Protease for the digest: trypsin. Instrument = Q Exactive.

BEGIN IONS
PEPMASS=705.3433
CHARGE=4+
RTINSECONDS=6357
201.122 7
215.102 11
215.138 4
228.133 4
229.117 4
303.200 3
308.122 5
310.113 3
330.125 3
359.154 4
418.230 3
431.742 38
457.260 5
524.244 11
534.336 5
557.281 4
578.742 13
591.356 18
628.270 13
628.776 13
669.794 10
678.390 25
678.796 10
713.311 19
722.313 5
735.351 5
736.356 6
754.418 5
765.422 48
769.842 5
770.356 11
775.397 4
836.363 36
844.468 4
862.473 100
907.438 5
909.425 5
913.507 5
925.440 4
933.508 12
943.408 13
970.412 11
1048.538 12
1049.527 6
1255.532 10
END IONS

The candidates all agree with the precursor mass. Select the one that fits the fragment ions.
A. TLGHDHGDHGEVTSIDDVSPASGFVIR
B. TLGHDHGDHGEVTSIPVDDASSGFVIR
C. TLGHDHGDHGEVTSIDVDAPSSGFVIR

C, which is TLGHDHGDHGEVTSIDVDAPSSGFVIR. Matched b and y ions per candidate: 14 for A, 12 for B and 18 for C.

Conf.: 0.99
Fragment ions: 534.336 = y4, 591.356 = y5, 678.390 = y6, 765.422 = y7, 862.473 = y8, 431.742 = y8(2+), 933.508 = y9, 1048.538 = y10, 215.138 = b2, 524.244 = b5, 970.412 = b9, 578.742 = b11(2+), 1255.532 = b12, 628.270 = b12(2+), 678.796 = b13(2+), 722.313 = b14(2+), 836.363 = b16(2+), 943.408 = b18(2+), 844.468 = y8-18, 669.794 = b13-18(2+), 713.311 = b14-18(2+), 769.842 = b15-18(2+), 201.122 = internal VT, 215.102 = internal DV, 229.117 = internal EV, 310.113 = internal GHD, 330.125 = internal DVD, 628.776 = b12(2+) isotope